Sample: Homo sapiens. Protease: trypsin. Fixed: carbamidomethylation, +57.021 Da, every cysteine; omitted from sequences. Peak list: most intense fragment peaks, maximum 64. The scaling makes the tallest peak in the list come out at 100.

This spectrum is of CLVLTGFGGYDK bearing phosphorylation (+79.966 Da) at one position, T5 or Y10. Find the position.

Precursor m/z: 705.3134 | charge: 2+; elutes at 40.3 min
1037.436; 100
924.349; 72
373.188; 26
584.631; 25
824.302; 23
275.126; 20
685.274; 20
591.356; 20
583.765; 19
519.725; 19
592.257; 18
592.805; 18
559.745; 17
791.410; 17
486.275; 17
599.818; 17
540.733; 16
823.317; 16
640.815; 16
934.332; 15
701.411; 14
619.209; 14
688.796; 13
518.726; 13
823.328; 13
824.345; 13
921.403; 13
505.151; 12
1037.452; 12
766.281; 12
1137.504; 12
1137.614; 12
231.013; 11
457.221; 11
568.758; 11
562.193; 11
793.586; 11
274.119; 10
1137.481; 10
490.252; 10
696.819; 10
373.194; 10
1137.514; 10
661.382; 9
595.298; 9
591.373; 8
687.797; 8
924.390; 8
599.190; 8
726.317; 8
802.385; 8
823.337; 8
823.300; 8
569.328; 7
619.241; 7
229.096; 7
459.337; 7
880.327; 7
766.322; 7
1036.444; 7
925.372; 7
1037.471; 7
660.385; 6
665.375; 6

The ion evidence from y5 at 619.209, y6 at 766.281 and b7 at 791.410 matches a modified Y10 and not a modification on T5. site: Y10 | peptide: CLVLTGFGGY(+79.97)DK.

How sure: 0.99
Peaks accounted for:
b2 274.12
b3 373.19
b4 486.28
internal FGGY(+79.97) 505.15
y10-H2O++ 559.75
y4 562.19
y10++ 568.76
y5 619.21
y6 766.28
b7 791.41
y7 823.30
y8 924.35
y9 1037.44